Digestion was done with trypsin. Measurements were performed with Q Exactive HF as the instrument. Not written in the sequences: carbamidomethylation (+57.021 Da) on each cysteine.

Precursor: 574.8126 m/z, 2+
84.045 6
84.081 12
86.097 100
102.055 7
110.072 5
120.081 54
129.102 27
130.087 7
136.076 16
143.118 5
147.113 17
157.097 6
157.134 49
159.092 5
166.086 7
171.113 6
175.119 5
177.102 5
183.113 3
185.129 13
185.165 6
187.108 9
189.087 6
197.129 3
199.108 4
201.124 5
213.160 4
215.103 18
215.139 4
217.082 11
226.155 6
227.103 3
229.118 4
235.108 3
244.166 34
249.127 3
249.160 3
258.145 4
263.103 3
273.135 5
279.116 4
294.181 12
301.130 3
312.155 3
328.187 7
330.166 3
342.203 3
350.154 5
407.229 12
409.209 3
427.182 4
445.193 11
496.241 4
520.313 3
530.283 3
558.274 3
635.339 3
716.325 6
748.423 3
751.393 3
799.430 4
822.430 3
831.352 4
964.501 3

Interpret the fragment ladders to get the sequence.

For precursor m/z 574.8126 and charge 2+: neutral mass 1147.611 Da.

y ladder as read from the C-terminus, with water plus a proton (19.018) as the base:
y1 147.113: +128.095 = K
y2 244.166: +97.053 = P
y3 407.229: +163.063 = Y
y4 520.313: +113.084 = L/I
y5 635.339: +115.026 = D
y6 748.423: +113.084 = L/I
y8 964.501: +216.078 = a gap (could be D + T, or E + S, in either order)
Mass difference, last y ion to MH+: 184.12 = a gap (could be A + L/I, in either order)

These singly charged ions give only part of the sequence: <184.12><216.078>LDLYPK. Leu and Ile weigh the same, so both are written L.

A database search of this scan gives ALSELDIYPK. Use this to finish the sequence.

- AL: calculated 184.121, observed 184.12
- SE: calculated 216.075, observed 216.078
Whole peptide: calculated 1147.612 Da, measured 1147.611.

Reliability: secure, 99%
Peaks accounted for: 84.045: imm. E-H2O | 84.081: imm. K-NH3 | 86.097: imm. L/I | 102.055: imm. E | 129.102: y1-H2O | 130.087: y1-NH3 | 136.076: imm. Y | 147.113: y1 | 157.134: a2 | 183.113: int(LS-H2O) | 185.129: b2 | 189.087: int(SE-CO) | 201.124: int(LS) | 217.082: int(SE) | 226.155: y2-H2O | 229.118: int(LD) | 244.166: y2 | 312.155: int(LSE-H2O) | 330.166: int(LSE) | 342.203: int(LDI) | 407.229: y3 | 445.193: int(SELD) | 520.313: y4 | 635.339: y5 | 748.423: y6 | 964.501: y8
Apparently also in the isolation window: LGFDGYSDFK (2+, m/z 574.77): 171.113: b2 | 294.181: y2 | 409.209: y3 | 496.241: y4 | 716.325: y6 | 831.352: y7